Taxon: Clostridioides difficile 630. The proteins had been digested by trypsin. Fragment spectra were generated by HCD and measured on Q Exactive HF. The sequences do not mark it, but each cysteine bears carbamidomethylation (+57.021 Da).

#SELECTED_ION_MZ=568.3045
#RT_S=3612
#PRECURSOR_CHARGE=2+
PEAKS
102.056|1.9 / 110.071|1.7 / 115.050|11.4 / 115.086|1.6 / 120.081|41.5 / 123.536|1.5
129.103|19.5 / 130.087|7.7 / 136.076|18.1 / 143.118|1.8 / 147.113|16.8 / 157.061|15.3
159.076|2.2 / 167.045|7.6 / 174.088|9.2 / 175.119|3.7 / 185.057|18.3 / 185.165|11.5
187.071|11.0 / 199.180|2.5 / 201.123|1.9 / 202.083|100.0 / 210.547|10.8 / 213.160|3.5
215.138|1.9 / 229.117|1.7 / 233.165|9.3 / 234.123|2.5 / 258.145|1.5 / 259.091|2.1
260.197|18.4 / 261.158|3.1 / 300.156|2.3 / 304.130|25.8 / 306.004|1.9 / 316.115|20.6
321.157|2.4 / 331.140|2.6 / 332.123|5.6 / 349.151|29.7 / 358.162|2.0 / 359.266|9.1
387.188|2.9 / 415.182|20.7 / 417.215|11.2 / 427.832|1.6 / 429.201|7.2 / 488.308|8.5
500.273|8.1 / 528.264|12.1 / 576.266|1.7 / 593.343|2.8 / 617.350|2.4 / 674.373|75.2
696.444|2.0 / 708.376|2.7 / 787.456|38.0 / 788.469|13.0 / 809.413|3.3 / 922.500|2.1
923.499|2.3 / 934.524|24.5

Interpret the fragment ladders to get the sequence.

The 2+ precursor at m/z 568.3045 corresponds to a neutral mass of 1134.594 Da.

In the y series, reading runs from the C-terminus and begins at water plus a proton (19.018):
y1 147.113: +128.095 = K
y2 260.197: +113.084 = L/I
y3 359.266: +99.069 = V
y4 488.308: +129.042 = E
y5 617.350: +129.042 = E
y6 674.373: +57.023 = G
y7 787.456: +113.083 = L/I
y8 934.524: +147.068 = F
Subtracting the last y ion from MH+: 201.08 = tentatively N + S, order unknown

The b series is read from the N-terminus and starts from a proton (1.007):
b2 202.083: +201.076 = tentatively N + S, order unknown
b3 349.151: +147.068 = F

Together the steps give [201.076 Da]FLGEEVLK, with each open stretch written as its mass. Each L may be isoleucine.

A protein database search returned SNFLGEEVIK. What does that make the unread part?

201.076: SN, 201.075 by calculation
Its calculated mass is 1134.592 Da, and the precursor gives 1134.594.

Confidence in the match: 99%
Interpreted peaks: 202.08 b2, 674.37 y6, 120.08 imm. F, 787.46 y7, 349.15 b3, 934.52 y8, 415.18 int(GEEV), 316.12 int(GEE), 129.10 y1-H2O, 260.20 y2, 185.06 b2-NH3, 147.11 y1, 185.17 int(VI-CO), 187.07 int(GE), 233.17 int(FL-CO), 174.09 a2, 359.27 y3, 488.31 y4, 130.09 y1-NH3, 429.20 int(LGEE), 332.12 b3-NH3, 213.16 int(VI), 261.16 int(FL), 331.14 b3-H2O, 321.16 a3, 617.35 y5, 300.16 int(LGE), 159.08 int(GE-CO), 259.09 int(EE), 358.16 int(EEV), 102.06 imm. E, 201.12 int(EV-CO), 229.12 int(EV)